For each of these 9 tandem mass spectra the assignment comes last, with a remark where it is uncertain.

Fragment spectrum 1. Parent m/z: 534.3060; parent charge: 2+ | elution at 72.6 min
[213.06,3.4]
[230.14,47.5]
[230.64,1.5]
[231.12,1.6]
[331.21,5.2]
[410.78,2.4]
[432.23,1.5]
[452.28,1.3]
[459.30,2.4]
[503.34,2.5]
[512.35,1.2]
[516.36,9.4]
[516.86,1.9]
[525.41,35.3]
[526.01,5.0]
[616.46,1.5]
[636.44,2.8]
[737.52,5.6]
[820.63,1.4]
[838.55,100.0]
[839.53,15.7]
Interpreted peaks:
213.06 → y2-NH3
230.14 → y2
331.21 → y3
452.28 → b1
503.34 → y5
525.41 → prec-H2O 2+
636.44 → b3
737.52 → b4
838.55 → b5
839.53 → b5 isotope
Putative peptide: (+304.21)-FLATTPN
Estimated confidence: very high
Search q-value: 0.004
Taxon: Homo sapiens
Measured neutral mass: 1066.597 Da
Peptide ends: one end was not made by the enzyme

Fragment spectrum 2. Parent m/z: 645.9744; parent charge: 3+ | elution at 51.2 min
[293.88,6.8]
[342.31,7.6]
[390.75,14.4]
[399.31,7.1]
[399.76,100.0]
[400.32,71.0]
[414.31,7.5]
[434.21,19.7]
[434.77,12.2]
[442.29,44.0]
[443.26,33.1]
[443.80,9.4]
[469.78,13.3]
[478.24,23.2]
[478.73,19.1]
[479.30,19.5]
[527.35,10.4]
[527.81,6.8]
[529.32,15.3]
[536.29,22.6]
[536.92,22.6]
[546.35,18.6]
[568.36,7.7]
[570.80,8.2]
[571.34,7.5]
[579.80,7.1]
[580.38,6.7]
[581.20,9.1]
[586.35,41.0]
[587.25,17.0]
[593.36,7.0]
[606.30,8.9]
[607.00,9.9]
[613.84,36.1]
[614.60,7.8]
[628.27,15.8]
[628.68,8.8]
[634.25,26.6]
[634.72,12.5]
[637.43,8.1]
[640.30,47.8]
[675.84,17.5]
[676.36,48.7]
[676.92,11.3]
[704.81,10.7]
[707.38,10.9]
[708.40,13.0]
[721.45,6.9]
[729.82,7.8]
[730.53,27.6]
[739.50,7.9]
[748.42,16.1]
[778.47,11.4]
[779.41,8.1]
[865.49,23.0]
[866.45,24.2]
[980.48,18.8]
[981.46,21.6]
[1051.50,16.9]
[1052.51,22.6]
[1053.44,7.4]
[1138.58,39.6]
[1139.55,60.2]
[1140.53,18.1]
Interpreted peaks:
293.88 → b3 2+
342.31 → b4 2+
399.76 → b5 2+
414.31 → a1
442.29 → b1
478.24 → y4
478.73 → b7 2+
527.35 → b8-H2O 2+
529.32 → b2
536.29 → b8 2+
568.36 → b3-H2O
570.80 → b9-H2O 2+
579.80 → b9 2+
586.35 → b3
587.25 → b3 isotope
593.36 → y5
606.30 → b10-H2O 2+
640.30 → prec-H2O 3+
675.84 → y13 2+
704.81 → y14 2+
707.38 → y6
729.82 → b12 2+
778.47 → y7
865.49 → y8
980.48 → y9
1051.50 → y10
1138.58 → y11
Putative peptide: (+304.21)-HSGPN(+0.98)SADSANDGFVR
Estimated confidence: high
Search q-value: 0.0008
Taxon: Homo sapiens
Measured neutral mass: 1934.901 Da

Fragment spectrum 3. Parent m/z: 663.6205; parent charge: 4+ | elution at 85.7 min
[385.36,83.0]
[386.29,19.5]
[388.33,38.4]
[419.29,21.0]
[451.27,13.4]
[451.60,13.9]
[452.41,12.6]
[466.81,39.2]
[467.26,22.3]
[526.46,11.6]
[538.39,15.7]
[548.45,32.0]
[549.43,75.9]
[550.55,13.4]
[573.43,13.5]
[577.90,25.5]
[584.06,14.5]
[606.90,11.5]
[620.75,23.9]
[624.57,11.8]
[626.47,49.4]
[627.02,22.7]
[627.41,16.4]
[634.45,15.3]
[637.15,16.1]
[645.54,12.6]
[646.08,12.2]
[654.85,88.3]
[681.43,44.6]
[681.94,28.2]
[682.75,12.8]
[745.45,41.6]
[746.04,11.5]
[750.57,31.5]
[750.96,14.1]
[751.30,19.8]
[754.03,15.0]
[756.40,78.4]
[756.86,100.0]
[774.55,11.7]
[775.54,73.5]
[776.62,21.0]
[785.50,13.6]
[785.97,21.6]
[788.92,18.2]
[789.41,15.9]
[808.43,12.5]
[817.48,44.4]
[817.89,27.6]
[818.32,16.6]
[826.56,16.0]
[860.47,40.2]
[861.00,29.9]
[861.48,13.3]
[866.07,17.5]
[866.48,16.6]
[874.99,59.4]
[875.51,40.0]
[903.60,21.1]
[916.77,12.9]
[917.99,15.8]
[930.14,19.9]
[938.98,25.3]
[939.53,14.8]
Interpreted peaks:
385.36 → y3
386.29 → y3 isotope
549.43 → b2
550.55 → b2 isotope
626.47 → y14 3+
646.08 → b9 2+
681.43 → y9 2+
745.45 → y10 2+
754.03 → b11 2+
775.54 → b4
776.62 → b4 isotope
788.92 → y11 2+
817.48 → y12 2+
860.47 → b13 2+
874.99 → y13 2+
903.60 → b5
917.99 → b14 2+
938.98 → y14 2+
Putative peptide: (+304.21)-MILIQDGSQN(+0.98)TNVDK(+304.21)PLR
Estimated confidence: moderate
Other contenders: (+304.21)-MILIQDGSQNTN(+0.98)VDK(+304.21)PLR [very low]
Taxon: Homo sapiens
Measured neutral mass: 2650.453 Da

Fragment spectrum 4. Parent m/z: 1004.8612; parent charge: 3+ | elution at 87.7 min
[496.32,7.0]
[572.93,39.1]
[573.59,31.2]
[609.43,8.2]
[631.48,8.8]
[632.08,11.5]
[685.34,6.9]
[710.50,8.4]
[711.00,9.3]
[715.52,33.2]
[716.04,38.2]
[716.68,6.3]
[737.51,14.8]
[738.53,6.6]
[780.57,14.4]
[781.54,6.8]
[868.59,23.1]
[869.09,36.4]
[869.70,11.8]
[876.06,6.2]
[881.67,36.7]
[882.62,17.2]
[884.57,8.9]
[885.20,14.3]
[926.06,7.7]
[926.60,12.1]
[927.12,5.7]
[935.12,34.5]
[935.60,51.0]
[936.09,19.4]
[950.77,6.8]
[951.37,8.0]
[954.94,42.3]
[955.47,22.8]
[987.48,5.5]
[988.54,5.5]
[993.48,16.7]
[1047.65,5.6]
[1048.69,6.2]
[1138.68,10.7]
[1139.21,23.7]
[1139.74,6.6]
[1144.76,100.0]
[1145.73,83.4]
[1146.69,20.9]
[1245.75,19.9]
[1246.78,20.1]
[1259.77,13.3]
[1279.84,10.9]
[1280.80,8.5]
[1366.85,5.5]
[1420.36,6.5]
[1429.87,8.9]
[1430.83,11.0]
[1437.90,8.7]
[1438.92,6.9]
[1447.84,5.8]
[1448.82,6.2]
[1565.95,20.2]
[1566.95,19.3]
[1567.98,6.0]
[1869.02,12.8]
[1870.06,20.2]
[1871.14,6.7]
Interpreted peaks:
496.32 → y4
572.93 → y10 2+
609.43 → y5
715.52 → y12-H2O 2+
737.51 → y6
738.53 → y6 isotope
780.57 → b4
781.54 → b4 isotope
881.67 → b5
882.62 → b5 isotope
884.57 → b13 2+
926.06 → b14-H2O 2+
935.12 → b14 2+
1047.65 → y9
1138.68 → b18 2+
1144.76 → y10
1145.73 → y10 isotope
1245.75 → y11
1279.84 → b9
1280.80 → b9 isotope
1366.85 → b10
1429.87 → y12-H2O
1430.83 → y12-NH3
1437.90 → b11
1438.92 → b11 isotope
1447.84 → y12
1448.82 → y12 isotope
1565.95 → b12
1566.95 → b12 isotope
1869.02 → b14
Putative peptide: (+304.21)-FTQVTPTSLSAQW(+15.99)TPPNVQLTGYR
Estimated confidence: moderate
Measured neutral mass: 3011.562 Da

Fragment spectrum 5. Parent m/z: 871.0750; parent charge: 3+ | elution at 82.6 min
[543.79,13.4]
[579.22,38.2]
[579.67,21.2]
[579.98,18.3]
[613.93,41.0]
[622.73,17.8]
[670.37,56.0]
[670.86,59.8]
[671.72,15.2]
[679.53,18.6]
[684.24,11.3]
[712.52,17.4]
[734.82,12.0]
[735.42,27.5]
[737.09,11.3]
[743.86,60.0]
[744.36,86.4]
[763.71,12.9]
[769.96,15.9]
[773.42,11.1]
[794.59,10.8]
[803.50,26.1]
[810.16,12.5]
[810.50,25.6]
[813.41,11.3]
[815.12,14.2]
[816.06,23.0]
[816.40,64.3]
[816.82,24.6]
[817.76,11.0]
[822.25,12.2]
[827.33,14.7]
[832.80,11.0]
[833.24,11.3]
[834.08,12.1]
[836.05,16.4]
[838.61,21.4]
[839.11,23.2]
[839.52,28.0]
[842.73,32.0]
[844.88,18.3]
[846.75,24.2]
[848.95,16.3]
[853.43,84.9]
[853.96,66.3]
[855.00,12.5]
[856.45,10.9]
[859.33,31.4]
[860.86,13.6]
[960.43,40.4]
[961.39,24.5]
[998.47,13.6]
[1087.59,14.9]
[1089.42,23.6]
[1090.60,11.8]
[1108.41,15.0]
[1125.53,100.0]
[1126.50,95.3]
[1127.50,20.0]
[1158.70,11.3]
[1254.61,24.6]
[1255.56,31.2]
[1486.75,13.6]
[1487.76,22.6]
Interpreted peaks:
670.37 → b12-H2O 2+
679.53 → b12 2+
744.36 → b13 2+
803.50 → b6
856.45 → b16 2+
1125.53 → y11
1254.61 → y12
1486.75 → b13
Putative peptide: (+304.21)-GDPTGAGPEASLEPGADSVSM(+15.99)QAF
Estimated confidence: very low
Other contenders: (+304.21)-GDPTGAGPEASLEP(+15.99)GADSVSMQAF [very low]
Measured neutral mass: 2610.203 Da

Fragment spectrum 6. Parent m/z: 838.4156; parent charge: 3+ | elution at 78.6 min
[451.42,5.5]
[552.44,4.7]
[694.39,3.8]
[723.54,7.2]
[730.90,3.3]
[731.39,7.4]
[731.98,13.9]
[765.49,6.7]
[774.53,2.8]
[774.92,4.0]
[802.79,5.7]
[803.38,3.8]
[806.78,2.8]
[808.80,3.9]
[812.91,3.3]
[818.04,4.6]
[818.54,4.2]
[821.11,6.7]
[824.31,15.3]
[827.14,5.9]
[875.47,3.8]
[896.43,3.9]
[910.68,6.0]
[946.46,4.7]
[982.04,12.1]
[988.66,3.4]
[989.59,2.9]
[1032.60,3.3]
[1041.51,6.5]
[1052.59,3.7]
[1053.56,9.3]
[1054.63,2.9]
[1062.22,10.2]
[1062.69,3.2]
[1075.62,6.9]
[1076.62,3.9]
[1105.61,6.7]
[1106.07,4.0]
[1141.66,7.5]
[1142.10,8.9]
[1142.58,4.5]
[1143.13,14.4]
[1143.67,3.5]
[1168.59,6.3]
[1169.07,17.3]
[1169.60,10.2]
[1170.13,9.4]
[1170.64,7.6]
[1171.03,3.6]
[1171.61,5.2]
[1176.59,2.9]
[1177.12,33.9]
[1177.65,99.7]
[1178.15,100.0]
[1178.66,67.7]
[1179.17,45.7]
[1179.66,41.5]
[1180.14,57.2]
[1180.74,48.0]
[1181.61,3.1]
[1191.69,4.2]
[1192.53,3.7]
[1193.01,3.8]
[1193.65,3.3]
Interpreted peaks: no ion series assigned
Putative peptide: unassigned
Measured neutral mass: 2512.225 Da

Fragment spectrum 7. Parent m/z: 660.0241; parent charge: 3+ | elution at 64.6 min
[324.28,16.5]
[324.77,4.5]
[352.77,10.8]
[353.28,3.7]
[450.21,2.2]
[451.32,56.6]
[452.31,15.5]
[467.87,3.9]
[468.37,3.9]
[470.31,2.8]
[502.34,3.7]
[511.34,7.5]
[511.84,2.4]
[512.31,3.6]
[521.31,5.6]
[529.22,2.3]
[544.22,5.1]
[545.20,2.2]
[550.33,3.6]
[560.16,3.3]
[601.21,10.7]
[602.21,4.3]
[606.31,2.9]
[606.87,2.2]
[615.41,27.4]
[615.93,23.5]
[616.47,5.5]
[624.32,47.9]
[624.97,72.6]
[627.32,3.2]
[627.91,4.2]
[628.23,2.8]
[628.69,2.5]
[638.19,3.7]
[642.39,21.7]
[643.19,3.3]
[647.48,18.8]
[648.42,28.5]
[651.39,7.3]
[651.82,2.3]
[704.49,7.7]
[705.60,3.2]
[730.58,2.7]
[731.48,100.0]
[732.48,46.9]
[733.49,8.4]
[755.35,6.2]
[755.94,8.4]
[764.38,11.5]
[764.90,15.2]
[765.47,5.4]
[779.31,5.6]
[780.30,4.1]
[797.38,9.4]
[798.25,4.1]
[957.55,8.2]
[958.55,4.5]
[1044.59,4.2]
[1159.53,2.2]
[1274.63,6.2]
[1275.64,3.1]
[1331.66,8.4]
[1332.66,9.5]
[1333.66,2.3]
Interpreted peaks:
324.28 → y3 2+
352.77 → y4 2+
451.32 → y1
452.31 → y1 isotope
467.87 → y6 2+
470.31 → b6-H2O 2+
511.34 → y7 2+
521.31 → b2
550.33 → y2
615.41 → y9-H2O 2+
624.32 → y9 2+
647.48 → y3
704.49 → y4
705.60 → y4 isotope
731.48 → b4
732.48 → b4 isotope
755.35 → b12-H2O 2+
764.38 → b12 2+
957.55 → b6
958.55 → b6 isotope
1044.59 → b7
1159.53 → b8
1274.63 → b9
1275.64 → b9 isotope
1331.66 → b10
Putative peptide: (+304.21)-SEPIPESN(+0.98)DGPVK(+304.21)
Estimated confidence: very high
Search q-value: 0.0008
Taxon: Homo sapiens
Measured neutral mass: 1977.050 Da

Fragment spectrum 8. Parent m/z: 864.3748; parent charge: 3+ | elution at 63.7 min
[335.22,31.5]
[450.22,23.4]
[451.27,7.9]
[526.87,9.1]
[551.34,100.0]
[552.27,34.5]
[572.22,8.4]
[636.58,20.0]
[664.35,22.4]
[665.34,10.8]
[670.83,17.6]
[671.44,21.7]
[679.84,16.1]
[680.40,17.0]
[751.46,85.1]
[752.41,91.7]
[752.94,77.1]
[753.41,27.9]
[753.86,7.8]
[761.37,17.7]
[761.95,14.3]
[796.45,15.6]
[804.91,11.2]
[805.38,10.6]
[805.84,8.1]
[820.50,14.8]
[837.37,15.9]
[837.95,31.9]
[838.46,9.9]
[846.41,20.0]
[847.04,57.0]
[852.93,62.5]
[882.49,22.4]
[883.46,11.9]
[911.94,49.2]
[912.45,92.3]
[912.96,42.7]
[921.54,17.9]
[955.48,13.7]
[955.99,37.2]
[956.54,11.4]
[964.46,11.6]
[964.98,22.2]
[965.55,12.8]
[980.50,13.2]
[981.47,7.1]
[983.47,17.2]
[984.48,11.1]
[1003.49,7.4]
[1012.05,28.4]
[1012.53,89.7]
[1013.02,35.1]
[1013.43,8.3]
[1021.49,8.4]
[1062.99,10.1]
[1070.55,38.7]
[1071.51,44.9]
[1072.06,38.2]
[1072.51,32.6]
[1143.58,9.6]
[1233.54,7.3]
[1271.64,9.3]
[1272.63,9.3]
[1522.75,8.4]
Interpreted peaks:
335.22 → y2
450.22 → y3
451.27 → y3 isotope
526.87 → y9-H2O 2+
551.34 → y4
552.27 → y4 isotope
636.58 → b8 2+
664.35 → y5
665.34 → y5 isotope
670.83 → b9-H2O 2+
679.84 → b9 2+
751.46 → y6
752.41 → b10-H2O 2+
761.37 → b10 2+
804.91 → b11 2+
820.50 → b5
846.41 → b12-H2O 2+
882.49 → y7
883.46 → y7 isotope
911.94 → b13-H2O 2+
955.48 → b14-H2O 2+
964.46 → b14 2+
965.55 → y8-H2O
980.50 → b6
981.47 → b6 isotope
983.47 → y8
984.48 → y8 isotope
1012.05 → b15-H2O 2+
1070.55 → y9
1071.51 → b16 2+
1143.58 → b7
1233.54 → y10
1271.64 → b8
1272.63 → b8 isotope
Putative peptide: (+304.21)-N(+0.98)GQTNC(+57.02)YQSYSTMSITDC(+57.02)R
Estimated confidence: moderate
Other contenders: (+304.21)-NGQTN(+0.98)C(+57.02)YQSYSTMSITDC(+57.02)R [very low]
Taxon: Bos taurus
Measured neutral mass: 2590.103 Da

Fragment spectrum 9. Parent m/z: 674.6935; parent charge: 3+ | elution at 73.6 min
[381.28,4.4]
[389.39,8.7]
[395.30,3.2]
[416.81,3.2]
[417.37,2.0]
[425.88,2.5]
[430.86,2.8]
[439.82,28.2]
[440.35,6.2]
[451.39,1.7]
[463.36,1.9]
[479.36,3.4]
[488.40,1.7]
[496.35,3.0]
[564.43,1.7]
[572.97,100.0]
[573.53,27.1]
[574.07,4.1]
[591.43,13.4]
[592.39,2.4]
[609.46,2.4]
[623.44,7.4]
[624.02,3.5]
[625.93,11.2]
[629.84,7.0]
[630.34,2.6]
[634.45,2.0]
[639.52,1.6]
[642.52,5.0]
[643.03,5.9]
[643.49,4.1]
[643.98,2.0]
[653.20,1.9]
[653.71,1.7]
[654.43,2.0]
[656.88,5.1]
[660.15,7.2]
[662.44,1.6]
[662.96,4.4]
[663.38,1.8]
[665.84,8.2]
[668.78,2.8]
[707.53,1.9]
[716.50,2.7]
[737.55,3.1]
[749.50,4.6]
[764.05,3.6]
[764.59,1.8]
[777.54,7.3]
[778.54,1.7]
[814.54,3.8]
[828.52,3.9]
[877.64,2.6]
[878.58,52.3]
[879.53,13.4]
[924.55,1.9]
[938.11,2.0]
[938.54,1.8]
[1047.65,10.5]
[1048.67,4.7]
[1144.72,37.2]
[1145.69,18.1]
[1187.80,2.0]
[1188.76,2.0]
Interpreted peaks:
389.39 → b4 2+
395.30 → y3
439.82 → b5 2+
496.35 → y4
572.97 → y10 2+
591.43 → b3
609.46 → y5
623.44 → y11 2+
634.45 → b9-H2O 2+
716.50 → y12 2+
737.55 → y6
749.50 → a4
764.05 → b11 2+
777.54 → b4
778.54 → b4 isotope
814.54 → b12 2+
878.58 → b5
879.53 → b5 isotope
1047.65 → y9
1048.67 → y9 isotope
1144.72 → y10
1145.69 → y10 isotope
Putative peptide: (+304.21)-SAQWTPPNVQLTGYR
Estimated confidence: very high
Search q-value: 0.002
Taxon: Homo sapiens
Measured neutral mass: 2021.059 Da
Peptide ends: one end was not made by the enzyme

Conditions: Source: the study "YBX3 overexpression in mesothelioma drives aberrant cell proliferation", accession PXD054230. The biological material was derived from Homo sapiens. Sample details: material: cultured cells; extract: OOPS interface (RNA-bound proteins); mixed conditions: mesothelioma patient-derived cell lines 7T, 8T, 13T and healthy primary control cells. The protease here was trypsin. Fragment spectra were generated by CID and measured on Orbitrap Fusion Lumos. MS2 resolution: low (0.5 m/z tolerance).